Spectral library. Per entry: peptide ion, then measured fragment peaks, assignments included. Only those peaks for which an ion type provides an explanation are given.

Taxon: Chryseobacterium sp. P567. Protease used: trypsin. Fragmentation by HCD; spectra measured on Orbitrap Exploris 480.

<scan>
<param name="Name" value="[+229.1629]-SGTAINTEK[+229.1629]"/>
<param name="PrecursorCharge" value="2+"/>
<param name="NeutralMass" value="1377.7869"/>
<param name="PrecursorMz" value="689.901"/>
<ms2>
  <pt x="230.170" intensity="100" ion="tag ion"/>
  <pt x="289.207" intensity="5" ion="a1"/>
  <pt x="317.202" intensity="7" ion="b1"/>
  <pt x="376.276" intensity="84" ion="y1"/>
  <pt x="447.275" intensity="4" ion="a3"/>
  <pt x="475.271" intensity="11" ion="b3"/>
  <pt x="487.306" intensity="5" ion="y2-H2O"/>
  <pt x="505.319" intensity="37" ion="y2"/>
  <pt x="546.308" intensity="12" ion="b4"/>
  <pt x="606.365" intensity="8" ion="y3"/>
  <pt x="720.409" intensity="10" ion="y4"/>
  <pt x="773.434" intensity="7" ion="b6"/>
  <pt x="904.529" intensity="7" ion="y6"/>
</ms2>
</scan>
ID confidence: very strong, 99%

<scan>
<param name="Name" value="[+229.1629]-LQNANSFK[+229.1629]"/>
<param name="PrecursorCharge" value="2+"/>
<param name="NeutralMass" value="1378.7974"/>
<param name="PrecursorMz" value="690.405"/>
<ms2>
  <pt x="230.170" intensity="100" ion="tag ion"/>
  <pt x="315.259" intensity="24" ion="a1"/>
  <pt x="343.254" intensity="42" ion="b1"/>
  <pt x="376.275" intensity="29" ion="y1"/>
  <pt x="443.317" intensity="5" ion="a2"/>
  <pt x="471.312" intensity="29" ion="b2"/>
  <pt x="523.344" intensity="15" ion="y2"/>
  <pt x="557.360" intensity="5" ion="a3"/>
  <pt x="585.355" intensity="22" ion="b3"/>
  <pt x="610.376" intensity="18" ion="y3"/>
  <pt x="628.398" intensity="8" ion="a4"/>
  <pt x="656.393" intensity="16" ion="b4"/>
  <pt x="681.400" intensity="8" ion="parent-H2O^2"/>
  <pt x="681.893" intensity="51" ion="parent-NH3^2"/>
  <pt x="724.418" intensity="21" ion="y4"/>
  <pt x="770.434" intensity="17" ion="b5"/>
  <pt x="795.455" intensity="18" ion="y5"/>
  <pt x="829.469" intensity="4" ion="a6"/>
  <pt x="857.465" intensity="15" ion="b6"/>
  <pt x="892.470" intensity="4" ion="y6-NH3"/>
  <pt x="909.497" intensity="26" ion="y6"/>
  <pt x="976.542" intensity="6" ion="a7"/>
  <pt x="1004.533" intensity="10" ion="b7"/>
  <pt x="1020.531" intensity="12" ion="y7-NH3"/>
  <pt x="1037.557" intensity="31" ion="y7"/>
</ms2>
</scan>
ID confidence: very strong, 99%

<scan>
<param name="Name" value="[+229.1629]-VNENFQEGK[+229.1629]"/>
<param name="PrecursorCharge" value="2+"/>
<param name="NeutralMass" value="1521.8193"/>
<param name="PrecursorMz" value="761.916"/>
<ms2>
  <pt x="230.170" intensity="100" ion="tag ion"/>
  <pt x="301.244" intensity="25" ion="a1"/>
  <pt x="329.239" intensity="31" ion="b1"/>
  <pt x="376.276" intensity="30" ion="y1"/>
  <pt x="433.297" intensity="40" ion="y2"/>
  <pt x="443.282" intensity="15" ion="b2"/>
  <pt x="544.329" intensity="14" ion="a3"/>
  <pt x="562.340" intensity="20" ion="y3"/>
  <pt x="572.324" intensity="22" ion="b3"/>
  <pt x="686.367" intensity="23" ion="b4"/>
  <pt x="690.395" intensity="19" ion="y4"/>
  <pt x="752.912" intensity="14" ion="parent-H2O^2"/>
  <pt x="753.404" intensity="50" ion="parent-NH3^2"/>
  <pt x="805.439" intensity="10" ion="a5"/>
  <pt x="833.434" intensity="17" ion="b5"/>
  <pt x="837.466" intensity="15" ion="y5"/>
  <pt x="951.509" intensity="19" ion="y6"/>
  <pt x="961.493" intensity="18" ion="b6"/>
  <pt x="1062.540" intensity="9" ion="y7-H2O"/>
  <pt x="1080.549" intensity="12" ion="y7"/>
  <pt x="1090.536" intensity="22" ion="b7"/>
  <pt x="1147.556" intensity="5" ion="b8"/>
  <pt x="1177.570" intensity="6" ion="y8-NH3"/>
  <pt x="1194.594" intensity="35" ion="y8"/>
</ms2>
</scan>
ID confidence: very strong, 99%

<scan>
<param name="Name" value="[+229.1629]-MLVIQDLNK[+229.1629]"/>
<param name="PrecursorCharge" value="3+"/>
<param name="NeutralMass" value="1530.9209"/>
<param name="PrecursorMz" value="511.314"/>
<ms2>
  <pt x="230.170" intensity="28" ion="tag ion"/>
  <pt x="242.150" intensity="5" ion="int(IQ)"/>
  <pt x="244.093" intensity="10" ion="int(QD)"/>
  <pt x="333.215" intensity="2" ion="a1"/>
  <pt x="357.177" intensity="6" ion="int(IQD)"/>
  <pt x="361.211" intensity="15" ion="b1"/>
  <pt x="376.276" intensity="26" ion="y1"/>
  <pt x="414.743" intensity="4" ion="y5-H2O^2"/>
  <pt x="446.300" intensity="4" ion="a2"/>
  <pt x="473.291" intensity="10" ion="y2-NH3"/>
  <pt x="474.295" intensity="52" ion="b2"/>
  <pt x="490.319" intensity="58" ion="y2"/>
  <pt x="545.368" intensity="8" ion="a3"/>
  <pt x="573.363" intensity="100" ion="b3"/>
  <pt x="603.402" intensity="17" ion="y3"/>
  <pt x="658.450" intensity="2" ion="a4"/>
  <pt x="686.447" intensity="30" ion="b4"/>
  <pt x="701.406" intensity="2" ion="y4-NH3"/>
  <pt x="718.429" intensity="21" ion="y4"/>
  <pt x="814.504" intensity="3" ion="b5"/>
  <pt x="829.461" intensity="6" ion="y5-NH3"/>
  <pt x="846.486" intensity="4" ion="y5"/>
  <pt x="912.505" intensity="2" ion="b6-NH3"/>
  <pt x="929.531" intensity="20" ion="b6"/>
</ms2>
</scan>
ID confidence: very strong, 99%

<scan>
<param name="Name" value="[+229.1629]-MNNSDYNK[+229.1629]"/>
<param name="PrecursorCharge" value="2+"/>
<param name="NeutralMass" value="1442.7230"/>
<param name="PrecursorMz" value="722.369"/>
<ms2>
  <pt x="230.170" intensity="100" ion="tag ion"/>
  <pt x="333.216" intensity="18" ion="a1"/>
  <pt x="361.211" intensity="16" ion="b1"/>
  <pt x="376.276" intensity="27" ion="y1"/>
  <pt x="475.254" intensity="15" ion="b2"/>
  <pt x="490.317" intensity="12" ion="y2"/>
  <pt x="561.300" intensity="4" ion="a3"/>
  <pt x="589.294" intensity="7" ion="b3"/>
  <pt x="653.381" intensity="41" ion="y3"/>
  <pt x="676.329" intensity="8" ion="b4"/>
  <pt x="713.362" intensity="11" ion="parent-H2O^2"/>
  <pt x="713.856" intensity="49" ion="parent-NH3^2"/>
  <pt x="768.410" intensity="12" ion="y4"/>
  <pt x="774.324" intensity="6" ion="b5-NH3"/>
  <pt x="791.354" intensity="49" ion="b5"/>
  <pt x="855.445" intensity="13" ion="y5"/>
  <pt x="926.422" intensity="6" ion="a6"/>
  <pt x="954.421" intensity="14" ion="b6"/>
  <pt x="969.479" intensity="9" ion="y6"/>
  <pt x="1066.499" intensity="8" ion="y7-NH3"/>
  <pt x="1068.461" intensity="13" ion="b7"/>
  <pt x="1083.523" intensity="24" ion="y7"/>
</ms2>
</scan>
ID confidence: very strong, 99%

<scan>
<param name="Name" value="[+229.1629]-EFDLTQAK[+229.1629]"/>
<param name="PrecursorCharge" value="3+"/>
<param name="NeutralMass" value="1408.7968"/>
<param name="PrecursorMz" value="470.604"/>
<ms2>
  <pt x="120.081" intensity="100" ion="immonium F"/>
  <pt x="230.170" intensity="32" ion="tag ion"/>
  <pt x="359.214" intensity="8" ion="b1"/>
  <pt x="376.276" intensity="46" ion="y1"/>
  <pt x="447.313" intensity="34" ion="y2"/>
  <pt x="506.279" intensity="6" ion="b2"/>
  <pt x="558.345" intensity="11" ion="y3-NH3"/>
  <pt x="575.371" intensity="12" ion="y3"/>
  <pt x="621.308" intensity="66" ion="b3"/>
  <pt x="817.429" intensity="5" ion="b5-H2O"/>
</ms2>
</scan>
ID confidence: strong, 90%